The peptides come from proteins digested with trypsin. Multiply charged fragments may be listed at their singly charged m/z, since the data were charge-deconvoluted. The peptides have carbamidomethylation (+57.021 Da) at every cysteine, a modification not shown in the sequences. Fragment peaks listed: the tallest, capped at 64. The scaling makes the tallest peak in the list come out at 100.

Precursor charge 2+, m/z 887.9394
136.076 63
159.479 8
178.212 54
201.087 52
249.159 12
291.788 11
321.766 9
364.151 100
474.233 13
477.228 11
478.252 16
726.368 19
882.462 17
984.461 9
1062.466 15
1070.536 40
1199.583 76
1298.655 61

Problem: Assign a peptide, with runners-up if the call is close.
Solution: AEYIVESTGVFTTTEK
Confidence: very strong, 99%

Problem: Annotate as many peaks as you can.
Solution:
y4 478.252
y6 +FT 726.368
y8 +GV 882.462
y10 +ST 1070.536
y11 +E 1199.583
y12 +V 1298.655
b2 +AE 201.087
b3 +Y 364.151
imm(Y) 136.076

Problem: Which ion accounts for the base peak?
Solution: The signal at m/z 364.151 is annotated b3: the first 3 residues (AEY), charge 1+.

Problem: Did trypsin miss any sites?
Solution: Zero.